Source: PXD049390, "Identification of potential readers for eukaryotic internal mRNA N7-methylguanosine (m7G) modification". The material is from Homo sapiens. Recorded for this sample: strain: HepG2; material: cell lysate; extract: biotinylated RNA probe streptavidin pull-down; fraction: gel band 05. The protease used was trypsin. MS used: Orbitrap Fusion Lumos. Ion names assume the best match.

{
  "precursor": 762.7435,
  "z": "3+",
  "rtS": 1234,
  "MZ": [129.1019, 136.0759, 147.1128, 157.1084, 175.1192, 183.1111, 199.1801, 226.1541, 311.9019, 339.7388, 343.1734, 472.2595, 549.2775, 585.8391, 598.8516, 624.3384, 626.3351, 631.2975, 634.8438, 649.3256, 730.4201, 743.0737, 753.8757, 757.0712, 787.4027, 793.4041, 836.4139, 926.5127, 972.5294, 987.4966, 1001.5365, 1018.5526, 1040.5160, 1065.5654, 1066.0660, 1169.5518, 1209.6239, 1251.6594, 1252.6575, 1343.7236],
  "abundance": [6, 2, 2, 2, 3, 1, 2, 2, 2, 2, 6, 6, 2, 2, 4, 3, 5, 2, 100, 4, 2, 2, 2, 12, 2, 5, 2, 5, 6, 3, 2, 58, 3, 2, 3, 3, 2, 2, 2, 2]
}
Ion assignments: {"imm(Y)": 136.08, "y(1)-H2O": 157.11, "y(1)": 175.12, "internal PK": 226.15, "b(3)": 343.17, "b(8) 2+": 472.26, "y(4)": 549.28, "b(6)": 624.34, "b(11)-NH3 2+": 626.34, "b(11) 2+": 634.84, "p-NH3 3+": 757.07, "b(7)": 787.40, "y(6)": 793.40, "y(16) 2+": 972.53, "y(8)-NH3": 1001.54, "y(8)": 1018.55, "y(18) 2+": 1065.57, "y(18) 2+ isotope": 1066.07, "b(11)-NH3": 1251.66, "b(11)-NH3 isotope": 1252.66, "y(11)": 1343.72}
Putative IDs: {"RGEPAIYRPLDPKPFPNYR": "99%"}
Mods: none | Theoretical neutral mass: 2285.2069 Da | Mass error: +0.8 ppm | Matched intensity: 82% | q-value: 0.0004 | Protein: Double-stranded RNA-binding protein Staufen homolog 2 (STAU2, Q9NUL3) | Organism: Homo sapiens | Observed mass: 2285.209 Da | Order taken from the database: G2-E3, P4-I6, P9-D11, P12-K13, P14-F15, P16-Y18